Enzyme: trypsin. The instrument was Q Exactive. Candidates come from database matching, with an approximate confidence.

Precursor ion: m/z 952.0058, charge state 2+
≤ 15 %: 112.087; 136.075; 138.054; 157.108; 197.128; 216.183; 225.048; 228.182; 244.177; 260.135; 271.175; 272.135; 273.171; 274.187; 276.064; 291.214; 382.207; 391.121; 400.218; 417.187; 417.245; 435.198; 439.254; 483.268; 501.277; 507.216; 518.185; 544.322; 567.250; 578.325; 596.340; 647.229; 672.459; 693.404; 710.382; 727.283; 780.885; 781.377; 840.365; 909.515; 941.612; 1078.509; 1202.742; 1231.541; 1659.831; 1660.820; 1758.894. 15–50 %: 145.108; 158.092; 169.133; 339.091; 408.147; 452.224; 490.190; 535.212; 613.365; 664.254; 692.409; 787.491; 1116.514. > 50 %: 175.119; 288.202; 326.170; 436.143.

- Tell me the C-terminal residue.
  R (arginine).

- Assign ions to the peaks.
  m/z 112.087: Imm-R-NH3
m/z 136.075: Imm-Y
m/z 145.108: whole tag
m/z 157.108: y1-H2O
m/z 158.092: y1-NH3
m/z 175.119: y1
m/z 216.183: a1
m/z 244.177: b1
m/z 272.135: y2-NH3
m/z 435.198: y3-NH3
m/z 452.224: y3
m/z 544.322: int(VGK[iTRAQ4plex]D)
m/z 567.250: y4
m/z 672.459: b4
m/z 727.283: y5
m/z 780.885: y11++
m/z 787.491: b5
m/z 840.365: y6
m/z 1116.514: y8
m/z 1231.541: y9
m/z 1659.831: y12

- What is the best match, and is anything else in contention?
  [iTRAQ4plex]-VVGK[iTRAQ4plex]DYLLC[Carbamidomethyl]DYNR
How sure: secure

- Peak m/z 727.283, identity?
  Assignment for m/z 727.283: y5, i.e. the last 5 residues (CDYNR), charge 1+.

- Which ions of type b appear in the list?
  b1, b4 and b5.